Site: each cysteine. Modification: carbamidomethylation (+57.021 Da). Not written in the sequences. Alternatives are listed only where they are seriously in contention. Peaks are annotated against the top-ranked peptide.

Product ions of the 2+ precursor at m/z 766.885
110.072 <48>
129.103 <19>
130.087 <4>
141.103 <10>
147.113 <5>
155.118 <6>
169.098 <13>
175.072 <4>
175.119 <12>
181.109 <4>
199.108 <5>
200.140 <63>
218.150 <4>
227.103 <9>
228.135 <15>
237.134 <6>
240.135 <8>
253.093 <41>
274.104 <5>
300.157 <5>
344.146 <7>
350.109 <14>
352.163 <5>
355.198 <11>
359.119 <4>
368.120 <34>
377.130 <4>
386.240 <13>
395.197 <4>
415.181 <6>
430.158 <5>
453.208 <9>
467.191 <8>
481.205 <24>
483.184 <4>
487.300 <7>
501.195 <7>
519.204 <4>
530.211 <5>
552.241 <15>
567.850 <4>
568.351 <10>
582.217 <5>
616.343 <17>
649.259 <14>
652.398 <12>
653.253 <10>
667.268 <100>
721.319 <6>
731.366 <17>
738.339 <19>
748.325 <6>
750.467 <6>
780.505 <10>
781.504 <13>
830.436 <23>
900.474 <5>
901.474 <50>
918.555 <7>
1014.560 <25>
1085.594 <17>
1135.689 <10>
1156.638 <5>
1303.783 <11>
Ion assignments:
175.119,y_1
487.300,y_4
616.343,y_5
731.366,y_6
830.436,y_7
901.474,y_8
1014.560,y_9
1085.594,y_10
1156.638,y_11
175.072,b_2
377.130,b_4
519.204,b_6
359.119,b_4-H2O
430.158,b_5-H2O
501.195,b_6-H2O
274.104,int(SDA)
344.146,int(VDE)
415.181,int(AVDE)
Best hit: SSSDAALAVDEAQLR (0.99)
Mods: none
Molecular formula: C62H105N19O26
Monoisotopic mass: 1531.7478 Da
Matched intensity: 25%
Bond coverage: 10 of 14
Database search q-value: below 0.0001

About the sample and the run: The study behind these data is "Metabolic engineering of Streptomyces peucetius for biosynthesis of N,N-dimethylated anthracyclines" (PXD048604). In terms of species, the sample is from Streptomyces peucetius subsp. caesius. enzyme=trypsin. Instrument used: Q Exactive HF. Fragmentation used: HCD.